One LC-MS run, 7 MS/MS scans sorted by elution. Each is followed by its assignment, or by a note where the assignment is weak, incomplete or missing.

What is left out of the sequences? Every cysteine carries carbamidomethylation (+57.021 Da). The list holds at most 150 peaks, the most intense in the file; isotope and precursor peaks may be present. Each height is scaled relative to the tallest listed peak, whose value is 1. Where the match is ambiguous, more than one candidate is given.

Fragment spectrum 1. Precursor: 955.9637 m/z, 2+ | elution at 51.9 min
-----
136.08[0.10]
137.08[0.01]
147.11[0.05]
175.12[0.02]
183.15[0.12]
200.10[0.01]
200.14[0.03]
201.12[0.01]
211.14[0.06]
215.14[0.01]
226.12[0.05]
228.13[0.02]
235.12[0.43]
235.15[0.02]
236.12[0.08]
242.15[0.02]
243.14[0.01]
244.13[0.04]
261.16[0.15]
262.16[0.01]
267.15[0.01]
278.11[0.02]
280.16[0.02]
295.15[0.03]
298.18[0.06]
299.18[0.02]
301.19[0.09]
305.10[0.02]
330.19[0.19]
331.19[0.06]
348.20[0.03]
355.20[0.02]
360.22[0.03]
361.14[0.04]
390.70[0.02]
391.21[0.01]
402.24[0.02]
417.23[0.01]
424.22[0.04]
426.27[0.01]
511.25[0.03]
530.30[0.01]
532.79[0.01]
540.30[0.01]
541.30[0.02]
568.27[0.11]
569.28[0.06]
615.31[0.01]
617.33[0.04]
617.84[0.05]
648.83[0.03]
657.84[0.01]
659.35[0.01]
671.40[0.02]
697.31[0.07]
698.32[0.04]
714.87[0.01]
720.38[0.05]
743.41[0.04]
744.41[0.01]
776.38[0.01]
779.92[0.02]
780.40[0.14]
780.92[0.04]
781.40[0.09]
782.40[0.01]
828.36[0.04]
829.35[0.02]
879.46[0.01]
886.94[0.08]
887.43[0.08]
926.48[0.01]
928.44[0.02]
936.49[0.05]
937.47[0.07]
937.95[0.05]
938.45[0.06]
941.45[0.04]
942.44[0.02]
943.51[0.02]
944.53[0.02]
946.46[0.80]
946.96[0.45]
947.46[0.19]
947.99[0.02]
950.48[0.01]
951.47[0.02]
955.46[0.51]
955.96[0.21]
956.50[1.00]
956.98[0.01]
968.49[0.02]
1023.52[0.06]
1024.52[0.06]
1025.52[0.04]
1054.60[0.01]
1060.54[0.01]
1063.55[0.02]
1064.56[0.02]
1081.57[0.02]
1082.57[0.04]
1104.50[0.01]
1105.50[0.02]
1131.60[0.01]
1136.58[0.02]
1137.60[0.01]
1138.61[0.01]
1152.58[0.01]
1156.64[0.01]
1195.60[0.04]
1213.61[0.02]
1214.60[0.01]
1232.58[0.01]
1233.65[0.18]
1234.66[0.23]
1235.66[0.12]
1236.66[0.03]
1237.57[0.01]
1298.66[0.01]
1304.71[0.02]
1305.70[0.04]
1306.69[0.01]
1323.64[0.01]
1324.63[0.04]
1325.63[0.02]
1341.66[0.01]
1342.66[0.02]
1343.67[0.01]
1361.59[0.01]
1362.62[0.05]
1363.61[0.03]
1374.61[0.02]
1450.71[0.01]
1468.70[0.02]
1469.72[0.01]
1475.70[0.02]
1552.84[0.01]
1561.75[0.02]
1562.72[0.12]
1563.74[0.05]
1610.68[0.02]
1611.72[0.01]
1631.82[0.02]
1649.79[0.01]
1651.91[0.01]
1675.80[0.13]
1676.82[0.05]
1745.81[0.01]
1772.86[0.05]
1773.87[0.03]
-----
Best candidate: HPLSIEQYLMEGSYNK as its M+2 isotope
Match confidence: high
Bonds covered: 13 of 15 | Protein match: 26S proteasome non-ATPase regulatory subunit 8 (PSYICH_LOCUS3284, A0A9P0G6P7) | Location: 144-159 | Observed mass: 1909.913 Da (M+2 peak)
Peak assignments: 946.46 prec-NH3++, 946.96 prec-NH3++ isotope, 235.12 b2+, 330.19 b3-H2O+, 947.46 prec-NH3++ 2nd isotope, 261.16 y2+, 183.15 PL-CO internal, 568.27 y5+, 136.08 immonium Y, 236.12 b2+ isotope, 697.31 y6+, 298.18 PLS internal, 331.19 b3-H2O+ isotope, 211.14 PL internal, 569.28 y5+ isotope, 147.11 y1+, 244.13 y2-NH3+, 828.36 y7+, 698.32 y6+ isotope, 424.22 y3+, 1082.57 b9+ isotope, 941.45 y8+, 1195.60 b10-NH3+, 1324.63 b11-NH3+, 511.25 y4+, 348.20 b3+, 1064.56 b9-NH3+, 1342.66 b11+ isotope, 951.47 b8-NH3+, 1081.57 b9+, 1468.70 b13-NH3+, 299.18 PLS internal isotope, 1063.55 b9-H2O+, 942.44 y8+ isotope, 1325.63 b11-NH3+ isotope, 1105.50 y9+ isotope, 541.30 b9++, 1561.75 y13+, 280.16 PLS-H2O internal, 968.49 b8+, 278.11 YN internal, 417.23 b4-H2O+, 262.16 y2+ isotope, 659.35 b6-H2O+, 540.30 PLSIE internal, 950.48 b8-H2O+, 530.30 b5-H2O+, 1323.64 b11-H2O+, 137.08 immonium Y isotope, 201.12 LS internal, 1104.50 y9+, 1341.66 b11+, 1232.58 y10+, 1745.81 b15-NH3+, 1343.67 b11+ 2nd isotope, 1361.59 y11+

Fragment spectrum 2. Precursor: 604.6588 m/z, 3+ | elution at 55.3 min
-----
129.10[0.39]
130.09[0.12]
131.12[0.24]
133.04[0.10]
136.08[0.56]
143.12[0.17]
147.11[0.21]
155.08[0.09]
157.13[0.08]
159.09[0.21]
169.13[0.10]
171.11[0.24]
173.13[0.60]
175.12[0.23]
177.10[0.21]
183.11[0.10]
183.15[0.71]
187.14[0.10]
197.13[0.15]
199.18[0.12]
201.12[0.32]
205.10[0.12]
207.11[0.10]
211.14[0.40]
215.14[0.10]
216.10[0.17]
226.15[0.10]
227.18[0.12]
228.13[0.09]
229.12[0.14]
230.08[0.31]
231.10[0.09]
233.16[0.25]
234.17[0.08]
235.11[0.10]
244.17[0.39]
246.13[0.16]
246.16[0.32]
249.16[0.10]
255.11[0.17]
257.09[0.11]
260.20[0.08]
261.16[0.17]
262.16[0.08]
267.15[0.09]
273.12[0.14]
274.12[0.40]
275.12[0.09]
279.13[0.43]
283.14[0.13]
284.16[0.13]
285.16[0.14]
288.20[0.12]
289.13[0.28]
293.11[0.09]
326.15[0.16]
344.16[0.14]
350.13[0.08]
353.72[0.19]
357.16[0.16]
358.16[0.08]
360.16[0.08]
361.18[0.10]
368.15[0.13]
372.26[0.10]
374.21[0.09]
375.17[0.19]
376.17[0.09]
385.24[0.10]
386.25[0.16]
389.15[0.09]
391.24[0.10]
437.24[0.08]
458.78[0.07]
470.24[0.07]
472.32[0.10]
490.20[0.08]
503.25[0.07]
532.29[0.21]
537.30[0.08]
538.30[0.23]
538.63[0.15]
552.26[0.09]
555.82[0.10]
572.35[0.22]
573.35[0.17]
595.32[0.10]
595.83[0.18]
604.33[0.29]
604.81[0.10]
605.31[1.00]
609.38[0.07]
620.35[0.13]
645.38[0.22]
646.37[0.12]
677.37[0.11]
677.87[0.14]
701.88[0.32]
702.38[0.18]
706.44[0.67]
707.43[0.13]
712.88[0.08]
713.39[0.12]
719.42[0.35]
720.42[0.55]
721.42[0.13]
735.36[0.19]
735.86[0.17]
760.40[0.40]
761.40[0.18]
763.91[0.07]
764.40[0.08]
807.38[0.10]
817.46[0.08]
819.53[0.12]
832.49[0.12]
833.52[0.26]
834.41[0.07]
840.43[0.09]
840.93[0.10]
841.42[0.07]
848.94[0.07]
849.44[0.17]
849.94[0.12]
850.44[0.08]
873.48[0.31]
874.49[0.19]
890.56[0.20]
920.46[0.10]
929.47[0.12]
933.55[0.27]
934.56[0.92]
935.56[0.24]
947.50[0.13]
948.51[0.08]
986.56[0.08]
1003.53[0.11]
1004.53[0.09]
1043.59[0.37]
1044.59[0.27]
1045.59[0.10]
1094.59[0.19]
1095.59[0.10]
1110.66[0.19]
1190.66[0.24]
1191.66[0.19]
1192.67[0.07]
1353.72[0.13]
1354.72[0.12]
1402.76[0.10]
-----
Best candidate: IGNTAYFGLLDICKPK as its M+2 isotope
Match confidence: high
Bonds covered: 15 of 15 | Protein match: Prostaglandin reductase 1 (PSYICH_LOCUS2883, A0A9P0G8T5) | Location: 204-219 | Observed mass: 1810.955 Da (M+2 peak)
Peak assignments: 136.08 immonium Y, 760.40 y6+, 129.10 y1-H2O+, 244.17 y2+, 1043.59 y9+, 873.48 y7+, 1044.59 y9+ isotope, 171.11 b2+, 1190.66 y10+, 645.38 y5+, 147.11 y1+, 532.29 y4+, 1191.66 y10+ isotope, 874.49 y7+ isotope, 595.83 y10++, 761.40 y6+ isotope, 849.44 y15++ isotope, 143.12 a2+, 255.11 GNT-H2O internal, 273.12 GNT internal, 677.87 y11++ isotope, 285.16 b3+, 344.16 GNTA internal, 1353.72 y11+, 849.94 y15++ 2nd isotope, 713.39 y12++ isotope, 130.09 y1-NH3+, 1354.72 y11+ isotope, 677.37 y11++, 372.26 y3+, 226.15 y2-H2O+, 840.93 y15-NH3++ isotope, 133.04 immonium C(cam), 1045.59 y9+ 2nd isotope, 267.15 b3-H2O+, 389.15 DIC internal, 840.43 y15-NH3++, 986.56 y8+, 437.24 y7++, 850.44 y15++ 3rd isotope, 712.88 y12++, 841.42 y15-NH3++ 2nd isotope, 848.94 y15++

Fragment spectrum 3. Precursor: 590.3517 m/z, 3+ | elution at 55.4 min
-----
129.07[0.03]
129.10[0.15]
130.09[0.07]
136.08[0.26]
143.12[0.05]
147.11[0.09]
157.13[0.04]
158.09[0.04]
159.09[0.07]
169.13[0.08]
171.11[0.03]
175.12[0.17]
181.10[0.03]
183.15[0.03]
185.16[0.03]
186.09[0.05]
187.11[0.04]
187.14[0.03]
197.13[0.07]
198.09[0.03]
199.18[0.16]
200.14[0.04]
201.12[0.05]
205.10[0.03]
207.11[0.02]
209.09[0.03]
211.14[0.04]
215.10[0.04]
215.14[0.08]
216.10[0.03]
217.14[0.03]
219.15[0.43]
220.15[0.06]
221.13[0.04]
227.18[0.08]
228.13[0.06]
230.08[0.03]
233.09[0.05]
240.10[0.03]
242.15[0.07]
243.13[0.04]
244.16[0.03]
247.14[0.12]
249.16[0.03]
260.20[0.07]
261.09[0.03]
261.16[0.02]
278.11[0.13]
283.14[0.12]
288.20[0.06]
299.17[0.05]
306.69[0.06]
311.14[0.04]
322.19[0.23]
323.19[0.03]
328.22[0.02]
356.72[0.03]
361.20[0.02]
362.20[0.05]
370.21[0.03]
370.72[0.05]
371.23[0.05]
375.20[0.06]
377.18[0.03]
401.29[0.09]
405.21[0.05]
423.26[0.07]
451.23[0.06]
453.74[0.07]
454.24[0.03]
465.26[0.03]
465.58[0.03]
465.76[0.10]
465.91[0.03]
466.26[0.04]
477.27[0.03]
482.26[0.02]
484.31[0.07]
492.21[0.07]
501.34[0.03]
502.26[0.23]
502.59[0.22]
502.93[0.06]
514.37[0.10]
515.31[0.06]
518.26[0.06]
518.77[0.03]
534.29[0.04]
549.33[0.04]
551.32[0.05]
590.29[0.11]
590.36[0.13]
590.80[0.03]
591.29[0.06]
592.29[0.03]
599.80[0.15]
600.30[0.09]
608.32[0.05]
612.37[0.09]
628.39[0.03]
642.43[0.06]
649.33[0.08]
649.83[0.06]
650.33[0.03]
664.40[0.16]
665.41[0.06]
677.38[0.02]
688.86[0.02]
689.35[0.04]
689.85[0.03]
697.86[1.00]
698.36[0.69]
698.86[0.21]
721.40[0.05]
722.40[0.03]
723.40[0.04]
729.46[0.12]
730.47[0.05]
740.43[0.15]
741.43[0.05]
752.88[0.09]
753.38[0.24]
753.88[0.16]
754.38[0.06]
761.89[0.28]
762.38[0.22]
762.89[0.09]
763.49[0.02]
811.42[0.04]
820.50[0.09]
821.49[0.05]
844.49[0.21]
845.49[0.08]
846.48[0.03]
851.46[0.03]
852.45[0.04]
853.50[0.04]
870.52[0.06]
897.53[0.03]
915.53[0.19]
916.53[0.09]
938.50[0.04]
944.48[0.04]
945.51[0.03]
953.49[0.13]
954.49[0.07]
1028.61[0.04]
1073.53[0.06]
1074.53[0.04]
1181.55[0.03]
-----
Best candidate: KIEIQQLADSQLLLR as its M+1 isotope
Match confidence: high
Bonds covered: 12 of 14 | Protein match: ER membrane protein complex subunit 3 (PSYICH_LOCUS11981, A0A9P0D5Z8) | Location: 42-56 | Observed mass: 1768.033 Da (M+1 peak)
Peak assignments: 844.49 y7+, 915.53 y8+, 175.12 y1+, 740.43 b6+, 729.46 y6+, 514.37 y4+, 401.29 y3+, 916.53 y8+ isotope, 612.37 b5+, 845.49 y7+ isotope, 484.31 b4+, 288.20 y2+, 306.69 b5++, 642.43 y5+, 362.20 b6-NH3++, 371.23 b3+, 730.47 y6+ isotope, 741.43 b6+ isotope, 370.72 b6++, 723.40 b6-NH3+, 1028.61 y9+, 158.09 y1-NH3+, 356.72 y6-NH3++

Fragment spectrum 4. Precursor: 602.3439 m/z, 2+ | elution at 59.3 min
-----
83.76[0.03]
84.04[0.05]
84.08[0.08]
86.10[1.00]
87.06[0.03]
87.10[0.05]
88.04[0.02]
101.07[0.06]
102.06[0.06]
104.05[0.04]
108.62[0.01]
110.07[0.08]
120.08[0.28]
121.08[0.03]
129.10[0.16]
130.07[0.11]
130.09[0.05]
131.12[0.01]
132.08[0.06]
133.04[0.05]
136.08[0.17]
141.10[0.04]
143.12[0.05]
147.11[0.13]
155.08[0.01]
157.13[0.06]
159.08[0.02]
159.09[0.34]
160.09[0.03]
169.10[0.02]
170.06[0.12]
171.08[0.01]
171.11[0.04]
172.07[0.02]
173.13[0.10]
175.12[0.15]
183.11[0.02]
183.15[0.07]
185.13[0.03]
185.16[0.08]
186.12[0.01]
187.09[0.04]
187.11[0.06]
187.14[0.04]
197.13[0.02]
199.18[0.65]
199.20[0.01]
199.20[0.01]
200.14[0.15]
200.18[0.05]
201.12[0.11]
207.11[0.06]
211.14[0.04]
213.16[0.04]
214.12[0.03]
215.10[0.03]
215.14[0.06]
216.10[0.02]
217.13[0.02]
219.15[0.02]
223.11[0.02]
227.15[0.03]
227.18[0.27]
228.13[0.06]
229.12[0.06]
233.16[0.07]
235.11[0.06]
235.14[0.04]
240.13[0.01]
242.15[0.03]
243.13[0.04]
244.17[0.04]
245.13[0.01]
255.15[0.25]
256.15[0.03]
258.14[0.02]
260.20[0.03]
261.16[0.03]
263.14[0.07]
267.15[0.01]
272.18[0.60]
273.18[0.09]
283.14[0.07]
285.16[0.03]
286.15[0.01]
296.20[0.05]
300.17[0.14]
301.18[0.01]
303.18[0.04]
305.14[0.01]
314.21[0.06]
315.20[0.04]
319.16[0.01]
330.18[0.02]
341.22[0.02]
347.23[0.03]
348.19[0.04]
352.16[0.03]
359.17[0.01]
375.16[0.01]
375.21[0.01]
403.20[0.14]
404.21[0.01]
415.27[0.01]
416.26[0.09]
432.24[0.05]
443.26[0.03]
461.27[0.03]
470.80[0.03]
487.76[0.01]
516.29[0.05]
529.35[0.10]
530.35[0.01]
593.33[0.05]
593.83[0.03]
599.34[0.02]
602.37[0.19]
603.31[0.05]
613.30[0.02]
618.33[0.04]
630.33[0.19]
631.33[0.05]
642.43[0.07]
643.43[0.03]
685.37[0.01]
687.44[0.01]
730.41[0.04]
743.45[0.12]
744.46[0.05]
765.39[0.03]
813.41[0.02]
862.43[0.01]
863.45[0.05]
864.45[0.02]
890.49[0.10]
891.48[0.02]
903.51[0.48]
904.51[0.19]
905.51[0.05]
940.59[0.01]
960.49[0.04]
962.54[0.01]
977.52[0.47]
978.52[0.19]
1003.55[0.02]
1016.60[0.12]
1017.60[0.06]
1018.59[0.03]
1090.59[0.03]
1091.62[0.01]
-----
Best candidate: WLCTLLLQR as its M+1 isotope
Match confidence: high
Bonds covered: 7 of 8 | Observed mass: 1202.673 Da (M+1 peak)
Peak assignments: 86.10 immonium L/I, 272.18 a2+, 903.51 y7+, 159.09 immonium W, 904.51 y7+ isotope, 175.12 y1+, 300.17 b2+, 1016.60 y8+, 529.35 y4+, 273.18 a2+ isotope, 416.26 y3+, 642.43 y5+, 1017.60 y8+ isotope, 101.07 immonium Q, 133.04 immonium C(cam), 87.10 immonium L/I isotope, 84.04 immonium Q-NH3, 905.51 y7+ 2nd isotope, 593.33 prec-NH3++, 303.18 y2+, 160.09 immonium W isotope, 593.83 prec-NH3++ isotope, 286.15 y2-NH3+, 301.18 b2+ isotope, 530.35 y4+ isotope

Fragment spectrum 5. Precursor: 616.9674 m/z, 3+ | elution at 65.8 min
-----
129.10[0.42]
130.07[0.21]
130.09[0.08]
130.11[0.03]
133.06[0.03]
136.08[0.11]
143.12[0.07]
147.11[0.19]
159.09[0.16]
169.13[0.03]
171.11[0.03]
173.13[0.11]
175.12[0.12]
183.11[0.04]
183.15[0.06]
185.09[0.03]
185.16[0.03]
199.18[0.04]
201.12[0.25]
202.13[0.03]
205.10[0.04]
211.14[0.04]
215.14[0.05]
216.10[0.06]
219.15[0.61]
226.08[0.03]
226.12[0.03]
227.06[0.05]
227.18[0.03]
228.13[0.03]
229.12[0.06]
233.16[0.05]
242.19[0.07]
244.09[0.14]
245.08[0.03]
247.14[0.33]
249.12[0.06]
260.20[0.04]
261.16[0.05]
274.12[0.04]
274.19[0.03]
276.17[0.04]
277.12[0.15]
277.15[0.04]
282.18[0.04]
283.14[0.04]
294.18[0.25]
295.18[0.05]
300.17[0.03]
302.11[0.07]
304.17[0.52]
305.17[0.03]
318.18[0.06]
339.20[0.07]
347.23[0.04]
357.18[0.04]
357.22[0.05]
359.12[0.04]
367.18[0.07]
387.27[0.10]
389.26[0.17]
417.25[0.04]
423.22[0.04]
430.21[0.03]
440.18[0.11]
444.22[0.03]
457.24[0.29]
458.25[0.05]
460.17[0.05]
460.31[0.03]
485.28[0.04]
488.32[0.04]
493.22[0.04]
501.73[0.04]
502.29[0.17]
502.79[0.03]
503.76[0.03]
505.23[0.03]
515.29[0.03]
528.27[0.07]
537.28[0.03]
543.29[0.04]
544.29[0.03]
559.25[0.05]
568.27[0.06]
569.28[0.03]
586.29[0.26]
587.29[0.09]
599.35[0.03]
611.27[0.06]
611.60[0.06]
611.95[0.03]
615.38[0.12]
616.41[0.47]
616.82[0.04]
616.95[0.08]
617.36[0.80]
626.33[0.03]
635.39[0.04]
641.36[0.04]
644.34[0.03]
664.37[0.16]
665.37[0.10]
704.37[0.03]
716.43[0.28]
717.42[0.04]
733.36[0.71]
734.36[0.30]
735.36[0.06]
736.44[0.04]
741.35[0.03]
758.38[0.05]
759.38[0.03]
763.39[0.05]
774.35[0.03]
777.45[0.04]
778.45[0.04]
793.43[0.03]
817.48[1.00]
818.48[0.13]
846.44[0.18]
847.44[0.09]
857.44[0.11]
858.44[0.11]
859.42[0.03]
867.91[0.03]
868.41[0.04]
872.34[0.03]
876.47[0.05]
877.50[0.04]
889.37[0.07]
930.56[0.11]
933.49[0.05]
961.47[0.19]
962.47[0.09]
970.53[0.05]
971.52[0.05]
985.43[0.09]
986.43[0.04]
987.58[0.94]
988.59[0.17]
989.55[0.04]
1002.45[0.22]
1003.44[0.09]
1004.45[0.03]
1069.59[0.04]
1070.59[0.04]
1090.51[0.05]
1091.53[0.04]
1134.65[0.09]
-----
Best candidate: IKDWTNEDIFEYFK as its M+1 isotope
Match confidence: high
Bonds covered: 12 of 13 | Protein match: Fatty acyl-CoA reductase (PSYICH_LOCUS365, A0A9P0CFZ8) | Location: 427-440 | Observed mass: 1847.880 Da (M+1 peak)
Peak assignments: 733.36 y5+, 129.10 y1-H2O+, 734.36 y5+ isotope, 457.24 y3+, 586.29 y4+, 294.18 y2+, 1002.45 b8+, 147.11 y1+, 961.47 y7+, 846.44 y6+, 159.09 immonium W, 440.18 FEY internal, 136.08 immonium Y, 962.47 y7+ isotope, 985.43 b8-NH3+, 847.44 y6+ isotope, 587.29 y4+ isotope, 130.09 y1-NH3+, 367.18 y5++, 339.20 b3-H2O+, 242.19 b2+, 735.36 y5+ 2nd isotope, 568.27 y4-H2O+, 758.38 b6+, 295.18 y2+ isotope, 1090.51 y8+, 458.25 y3+ isotope, 460.17 TNED internal, 868.41 y13++ isotope, 276.17 y2-H2O+, 543.29 b4+, 493.22 b8-NH3++, 359.12 NED internal, 277.15 y2-NH3+, 501.73 b8++, 986.43 b8-NH3+ isotope, 759.38 b6+ isotope, 505.23 EDIF internal, 644.34 b5+, 626.33 b5-H2O+, 867.91 y13++, 515.29 a4+, 444.22 b7++, 430.21 KDW internal, 130.11 y1-H2O+ isotope, 741.35 b6-NH3+, 569.28 y4-H2O+ isotope

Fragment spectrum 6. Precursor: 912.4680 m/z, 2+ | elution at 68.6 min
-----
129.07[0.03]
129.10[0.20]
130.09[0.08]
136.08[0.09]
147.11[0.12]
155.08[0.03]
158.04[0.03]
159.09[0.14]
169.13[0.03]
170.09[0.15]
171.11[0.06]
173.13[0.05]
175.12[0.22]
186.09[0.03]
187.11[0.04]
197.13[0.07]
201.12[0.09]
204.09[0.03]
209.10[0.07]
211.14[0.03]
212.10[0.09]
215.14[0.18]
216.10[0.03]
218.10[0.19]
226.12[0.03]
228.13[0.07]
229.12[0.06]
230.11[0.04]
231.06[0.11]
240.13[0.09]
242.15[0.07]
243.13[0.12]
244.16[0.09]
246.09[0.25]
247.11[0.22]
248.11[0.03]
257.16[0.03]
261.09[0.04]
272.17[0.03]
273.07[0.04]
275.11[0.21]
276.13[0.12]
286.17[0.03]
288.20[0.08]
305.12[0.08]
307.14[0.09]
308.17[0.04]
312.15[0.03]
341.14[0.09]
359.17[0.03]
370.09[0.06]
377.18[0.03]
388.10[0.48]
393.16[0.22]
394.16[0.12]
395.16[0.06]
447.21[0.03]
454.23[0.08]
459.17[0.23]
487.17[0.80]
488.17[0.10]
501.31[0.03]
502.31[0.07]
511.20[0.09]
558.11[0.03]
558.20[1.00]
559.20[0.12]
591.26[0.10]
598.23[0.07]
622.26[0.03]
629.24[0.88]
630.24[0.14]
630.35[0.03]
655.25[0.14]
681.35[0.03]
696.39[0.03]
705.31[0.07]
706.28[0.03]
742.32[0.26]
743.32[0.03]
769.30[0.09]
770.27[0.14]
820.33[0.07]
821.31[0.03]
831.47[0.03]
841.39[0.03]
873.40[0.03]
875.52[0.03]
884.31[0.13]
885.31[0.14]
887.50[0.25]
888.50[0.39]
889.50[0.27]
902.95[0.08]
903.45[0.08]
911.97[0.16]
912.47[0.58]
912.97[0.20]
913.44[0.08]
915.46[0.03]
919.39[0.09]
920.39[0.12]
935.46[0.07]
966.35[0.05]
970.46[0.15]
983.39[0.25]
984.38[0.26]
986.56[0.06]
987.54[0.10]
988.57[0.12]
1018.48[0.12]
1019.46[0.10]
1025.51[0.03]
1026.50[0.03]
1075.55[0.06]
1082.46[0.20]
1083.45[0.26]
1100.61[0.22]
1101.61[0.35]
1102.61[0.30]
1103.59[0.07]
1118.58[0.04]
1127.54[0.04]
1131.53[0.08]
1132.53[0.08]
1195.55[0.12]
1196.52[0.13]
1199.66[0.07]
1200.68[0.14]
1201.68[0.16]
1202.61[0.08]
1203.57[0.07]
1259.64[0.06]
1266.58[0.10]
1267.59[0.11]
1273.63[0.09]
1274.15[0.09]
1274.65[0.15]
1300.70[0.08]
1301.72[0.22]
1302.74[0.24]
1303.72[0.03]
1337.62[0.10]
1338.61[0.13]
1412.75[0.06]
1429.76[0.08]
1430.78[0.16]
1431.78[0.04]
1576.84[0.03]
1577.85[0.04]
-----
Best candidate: NMFQTVN[Deamidated]VGSLENVIR as its M+2 isotope
Match confidence: low
Next best: NMFQ[Deamidated]TVNVGSLENVIR as its M+2 isotope [very low]
Observed mass: 1822.921 Da (M+2 peak)
Peak assignments (best match): 888.50 y8+ isotope, 889.50 y8+ 2nd isotope, 887.50 y8+, 246.09 b2+, 393.16 b3+, 1301.72 y12+, 175.12 y1+, 218.10 a2+, 1201.68 y11+ isotope, 1200.68 y11+, 394.16 b3+ isotope, 288.20 y2+, 1429.76 y13+, 902.95 prec-NH3++, 502.31 y4+ isotope, 1412.75 y13-NH3+, 986.56 y9+, 1577.85 y14+ isotope, 630.35 y5+, 501.31 y4+, 1576.84 y14+, 622.26 b5+

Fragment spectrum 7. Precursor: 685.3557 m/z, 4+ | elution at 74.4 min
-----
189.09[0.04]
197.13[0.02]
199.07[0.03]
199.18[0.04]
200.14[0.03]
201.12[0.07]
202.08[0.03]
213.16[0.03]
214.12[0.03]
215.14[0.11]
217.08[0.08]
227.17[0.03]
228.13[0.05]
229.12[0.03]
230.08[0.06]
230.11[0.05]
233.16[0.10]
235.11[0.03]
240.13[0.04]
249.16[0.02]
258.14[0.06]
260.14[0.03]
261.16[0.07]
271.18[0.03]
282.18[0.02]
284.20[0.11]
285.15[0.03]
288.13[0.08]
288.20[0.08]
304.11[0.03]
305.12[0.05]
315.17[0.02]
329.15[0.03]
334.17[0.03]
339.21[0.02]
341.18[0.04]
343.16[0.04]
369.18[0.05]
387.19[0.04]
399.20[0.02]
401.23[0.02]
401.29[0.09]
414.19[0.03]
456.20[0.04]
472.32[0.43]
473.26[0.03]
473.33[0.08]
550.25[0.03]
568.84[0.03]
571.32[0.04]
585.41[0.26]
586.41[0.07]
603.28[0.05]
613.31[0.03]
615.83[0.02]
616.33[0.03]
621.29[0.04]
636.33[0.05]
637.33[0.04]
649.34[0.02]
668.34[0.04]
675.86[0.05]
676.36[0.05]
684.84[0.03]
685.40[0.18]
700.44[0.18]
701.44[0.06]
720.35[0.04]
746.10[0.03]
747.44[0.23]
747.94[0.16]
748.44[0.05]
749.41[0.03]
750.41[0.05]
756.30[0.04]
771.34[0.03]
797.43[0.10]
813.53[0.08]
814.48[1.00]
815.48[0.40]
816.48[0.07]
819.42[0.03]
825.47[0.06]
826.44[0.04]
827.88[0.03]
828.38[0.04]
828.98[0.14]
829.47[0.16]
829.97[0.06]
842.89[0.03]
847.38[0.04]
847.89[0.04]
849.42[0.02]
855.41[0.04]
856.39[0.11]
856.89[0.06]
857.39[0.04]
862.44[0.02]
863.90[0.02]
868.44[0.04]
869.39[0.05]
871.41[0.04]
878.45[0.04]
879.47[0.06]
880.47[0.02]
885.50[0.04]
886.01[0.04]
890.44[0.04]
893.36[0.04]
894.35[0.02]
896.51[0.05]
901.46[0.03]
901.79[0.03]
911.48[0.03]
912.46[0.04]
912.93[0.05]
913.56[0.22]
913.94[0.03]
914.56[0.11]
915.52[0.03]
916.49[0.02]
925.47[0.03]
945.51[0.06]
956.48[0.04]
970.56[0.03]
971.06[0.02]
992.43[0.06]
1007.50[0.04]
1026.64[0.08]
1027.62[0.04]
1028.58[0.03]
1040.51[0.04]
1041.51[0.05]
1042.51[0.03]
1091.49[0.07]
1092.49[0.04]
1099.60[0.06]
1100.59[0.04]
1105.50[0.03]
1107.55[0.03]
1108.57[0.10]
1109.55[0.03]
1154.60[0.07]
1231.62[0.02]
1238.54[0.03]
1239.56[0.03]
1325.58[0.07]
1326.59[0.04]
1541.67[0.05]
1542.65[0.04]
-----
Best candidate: VASESFVVHPGWDEGNLVNDIALIR as its M+1 isotope
Match confidence: high
Bonds covered: 14 of 24 | Protein match: Peptidase S1 domain-containing protein (PSYICH_LOCUS12800, A0A9P0D629) | Location: 114-138 | Observed mass: 2737.394 Da (M+1 peak)
Peak assignments: 814.48 y7+, 472.32 y4+, 815.48 y7+ isotope, 585.41 y5+, 913.56 y8+, 700.44 y6+, 856.39 b16++, 401.29 y3+, 288.20 y2+, 473.33 y4+ isotope, 217.08 SE internal, 1026.64 y9+, 816.48 y7+ 2nd isotope, 201.12 DI-CO internal, 586.41 y5+ isotope, 258.14 b3+, 701.44 y6+ isotope, 230.08 ND internal, 856.89 b16++ isotope, 369.18 b4-H2O+, 603.28 b6-H2O+, 912.93 b17++, 896.51 y8-NH3+, 228.13 NL internal, 240.13 b3-H2O+, 720.35 b7+, 956.48 b9+, 387.19 b4+, 343.16 NDI internal, 847.38 b16-H2O++, 621.29 b6+, 189.09 SE-CO internal, 857.39 b16++ 2nd isotope, 847.89 b16-H2O++ isotope, 199.18 LI-CO internal, 456.20 b5-H2O+, 271.18 y2-NH3+, 329.15 VND internal, 214.12 VN internal, 285.15 GNL internal, 235.11 SF internal, 229.12 DI internal, 304.11 SES internal, 202.08 ND-CO internal, 199.07 SE-H2O internal, 200.14 NL-CO internal, 227.17 LI internal, 213.16 LV internal, 334.17 SFV internal, 819.42 b8+, 1231.62 y22-H2O++

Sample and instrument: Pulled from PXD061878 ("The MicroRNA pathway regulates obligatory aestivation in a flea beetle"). Derived from Psylliodes chrysocephalus. Experimental condition: material: whole body, adult females (pool of 4). Protease: trypsin. Precursors were fragmented using HCD; instrument: Q Exactive.